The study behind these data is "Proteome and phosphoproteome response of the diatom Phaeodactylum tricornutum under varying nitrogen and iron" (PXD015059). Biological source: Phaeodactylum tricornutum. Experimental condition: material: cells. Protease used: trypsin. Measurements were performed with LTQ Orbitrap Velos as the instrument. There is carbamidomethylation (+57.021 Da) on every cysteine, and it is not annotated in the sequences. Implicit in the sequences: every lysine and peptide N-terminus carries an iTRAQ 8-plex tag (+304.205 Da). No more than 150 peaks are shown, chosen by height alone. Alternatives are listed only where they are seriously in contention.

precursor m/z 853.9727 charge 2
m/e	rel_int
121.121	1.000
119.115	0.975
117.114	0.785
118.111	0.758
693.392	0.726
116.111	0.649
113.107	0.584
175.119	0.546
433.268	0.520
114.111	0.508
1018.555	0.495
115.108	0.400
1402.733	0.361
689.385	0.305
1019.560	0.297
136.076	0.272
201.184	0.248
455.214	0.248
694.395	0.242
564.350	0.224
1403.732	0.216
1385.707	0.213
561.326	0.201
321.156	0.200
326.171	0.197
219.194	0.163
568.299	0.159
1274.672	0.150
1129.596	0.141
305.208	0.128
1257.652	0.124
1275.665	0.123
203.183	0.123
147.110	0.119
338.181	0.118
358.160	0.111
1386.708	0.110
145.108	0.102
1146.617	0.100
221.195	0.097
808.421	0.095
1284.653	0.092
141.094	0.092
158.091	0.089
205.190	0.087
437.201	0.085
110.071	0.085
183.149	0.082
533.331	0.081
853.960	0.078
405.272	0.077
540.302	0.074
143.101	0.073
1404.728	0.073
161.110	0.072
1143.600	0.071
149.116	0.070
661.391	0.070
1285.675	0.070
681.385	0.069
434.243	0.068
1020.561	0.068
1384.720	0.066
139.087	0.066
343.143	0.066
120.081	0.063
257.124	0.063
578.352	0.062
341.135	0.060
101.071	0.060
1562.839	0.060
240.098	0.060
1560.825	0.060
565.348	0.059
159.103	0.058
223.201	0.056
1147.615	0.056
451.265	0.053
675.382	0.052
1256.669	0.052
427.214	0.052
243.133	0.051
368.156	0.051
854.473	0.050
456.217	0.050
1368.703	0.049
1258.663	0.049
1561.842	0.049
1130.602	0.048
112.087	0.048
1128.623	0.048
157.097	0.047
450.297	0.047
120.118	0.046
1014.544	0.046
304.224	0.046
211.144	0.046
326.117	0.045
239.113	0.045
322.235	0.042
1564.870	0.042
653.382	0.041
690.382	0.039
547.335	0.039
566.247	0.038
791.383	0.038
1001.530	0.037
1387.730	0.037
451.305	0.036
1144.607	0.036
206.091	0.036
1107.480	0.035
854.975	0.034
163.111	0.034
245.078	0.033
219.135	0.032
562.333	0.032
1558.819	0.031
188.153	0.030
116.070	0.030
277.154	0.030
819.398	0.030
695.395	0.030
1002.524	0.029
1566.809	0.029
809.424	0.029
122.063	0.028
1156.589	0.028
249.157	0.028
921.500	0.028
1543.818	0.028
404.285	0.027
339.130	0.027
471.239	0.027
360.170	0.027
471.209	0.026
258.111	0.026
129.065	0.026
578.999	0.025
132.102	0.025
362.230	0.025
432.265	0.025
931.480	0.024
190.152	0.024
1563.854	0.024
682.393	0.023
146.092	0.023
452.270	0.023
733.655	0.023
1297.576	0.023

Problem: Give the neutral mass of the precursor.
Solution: It comes to 1705.931 Da, via (m/z − 1.00728) × 2.

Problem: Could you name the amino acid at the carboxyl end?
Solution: That is arginine (R).

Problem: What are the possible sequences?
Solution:
  QQQPLDELLYR (99%)

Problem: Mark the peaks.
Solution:
101.071 imm(Q)
112.087 imm(R-NH3)
113.107 reporter
114.111 reporter
115.108 reporter
116.111 reporter
117.114 reporter
118.111 reporter
119.115 reporter
120.118 reporter
121.121 reporter
136.076 imm(Y)
158.091 y(1)-NH3
175.119 y(1)
183.149 internal PL-CO
211.144 internal PL
243.133 internal EL
245.078 internal DE
249.157 internal LY-CO
257.124 internal QQ
277.154 internal LY
321.156 y(2)-NH3
326.171 internal PLD
338.181 y(2)
358.160 internal LDE
405.272 a(1)
433.268 b(1)
434.243 y(3)-NH3
451.265 y(3)
452.270 y(3) 13C
455.214 internal PLDE
456.217 internal PLDE 13C
533.331 a(2)
561.326 b(2)
562.333 b(2) 13C
564.350 y(4)
565.348 y(4) 13C
568.299 internal PLDEL
661.391 a(3)
675.382 y(5)-H2O
681.385 internal PLDELL
682.393 internal PLDELL 13C
689.385 b(3)
690.382 b(3) 13C
693.392 y(5)
694.395 y(5) 13C
695.395 y(5) 13C2
791.383 y(6)-NH3
808.421 y(6)
809.424 y(6) 13C
921.500 y(7)
1001.530 y(8)-NH3
1014.544 b(6)
1018.555 y(8)
1019.560 y(8) 13C
1020.561 y(8) 13C2
1129.596 y(9)-NH3
1130.602 y(9)-NH3 13C
1143.600 b(7)
1144.607 b(7) 13C
1146.617 y(9)
1147.615 y(9) 13C
1256.669 b(8)
1257.652 y(10)-NH3
1258.663 y(10)-NH3 13C
1274.672 y(10)
1275.665 y(10) 13C

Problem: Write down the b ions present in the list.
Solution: b1, b2, b3, b6, b7 and b8.